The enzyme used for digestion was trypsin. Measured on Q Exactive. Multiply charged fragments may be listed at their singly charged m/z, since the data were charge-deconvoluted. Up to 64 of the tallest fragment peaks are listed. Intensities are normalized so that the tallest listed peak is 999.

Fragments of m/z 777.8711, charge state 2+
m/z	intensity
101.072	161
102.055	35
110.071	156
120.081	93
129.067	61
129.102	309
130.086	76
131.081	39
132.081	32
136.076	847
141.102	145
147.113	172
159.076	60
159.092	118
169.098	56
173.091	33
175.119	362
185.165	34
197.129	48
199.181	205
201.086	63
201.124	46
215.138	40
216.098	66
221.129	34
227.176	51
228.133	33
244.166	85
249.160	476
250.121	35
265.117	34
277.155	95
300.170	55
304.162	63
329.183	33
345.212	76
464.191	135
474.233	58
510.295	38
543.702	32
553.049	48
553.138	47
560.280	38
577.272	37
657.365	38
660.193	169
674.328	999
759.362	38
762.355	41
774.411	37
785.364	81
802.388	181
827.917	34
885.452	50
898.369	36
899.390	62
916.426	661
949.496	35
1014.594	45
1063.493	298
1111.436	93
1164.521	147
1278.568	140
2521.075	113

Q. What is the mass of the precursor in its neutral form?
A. M = (m/z − 1.00728) × 2 = 1553.728 Da.

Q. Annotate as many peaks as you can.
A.
674.328,y5
136.076,immonium Y
916.426,y7
249.160,a2
175.119,y1
1063.493,y8
802.388,y6
101.072,immonium Q
1278.568,y10
464.191,y3
277.155,b2
120.081,immonium F
785.364,y6-17
216.098,int. NT
304.162,y2
899.390,y7-17
474.233,b4-18
577.272,y4
102.055,immonium E
228.133,int. LN
329.183,int. LNT

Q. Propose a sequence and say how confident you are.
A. YLNTFNQPLC(+57.02)ER [almost certain, 99%]